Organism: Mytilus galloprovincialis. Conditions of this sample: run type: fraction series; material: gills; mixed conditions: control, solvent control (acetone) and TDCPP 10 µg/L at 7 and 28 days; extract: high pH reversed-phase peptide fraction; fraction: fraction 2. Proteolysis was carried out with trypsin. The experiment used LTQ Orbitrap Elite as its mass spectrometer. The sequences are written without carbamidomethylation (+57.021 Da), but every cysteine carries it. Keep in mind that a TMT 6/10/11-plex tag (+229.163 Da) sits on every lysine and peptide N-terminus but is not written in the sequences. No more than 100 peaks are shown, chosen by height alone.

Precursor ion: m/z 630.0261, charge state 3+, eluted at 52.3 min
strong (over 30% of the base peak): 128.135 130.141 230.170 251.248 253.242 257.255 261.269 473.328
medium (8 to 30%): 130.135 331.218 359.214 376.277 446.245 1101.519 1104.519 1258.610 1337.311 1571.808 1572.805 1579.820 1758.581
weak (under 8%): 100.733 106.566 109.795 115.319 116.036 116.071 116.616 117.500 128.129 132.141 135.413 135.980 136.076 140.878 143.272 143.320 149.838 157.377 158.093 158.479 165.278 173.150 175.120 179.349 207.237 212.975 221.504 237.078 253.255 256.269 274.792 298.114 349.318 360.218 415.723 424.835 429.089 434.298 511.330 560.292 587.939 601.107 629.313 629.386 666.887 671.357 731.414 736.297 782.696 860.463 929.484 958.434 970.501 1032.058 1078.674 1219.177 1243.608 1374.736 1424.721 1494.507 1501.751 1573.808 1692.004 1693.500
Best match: ESPQKEEEPK - probable
Formula: C74[13C]12H141N16[15N]3O27
Monoisotopic mass: 1887.0558 Da
Precursor mass error: +0.4 ppm
Share of listed intensity explained: 27%
Backbone bonds with an ion: 7 of 9
From protein: Heterogeneous nuclear ribonucleoprotein U-like protein 1 (MGAL_10B089237, A0A8B6GMB0)
Protein's organism: Mytilus galloprovincialis
Order not shown by the fragments: P3-Q4
Interpreted peaks:
* 128.135 = reporter ion
* 230.170 = whole tag
* 130.141 = reporter ion
* 473.328 = y2
* 359.214 = b1
* 376.277 = y1
* 331.218 = a1
* 130.135 = reporter ion
* 446.245 = b2
* 860.463 = y5
* 128.129 = reporter ion
* 731.414 = y4
* 671.357 = b4
* 360.218 = b1 isotope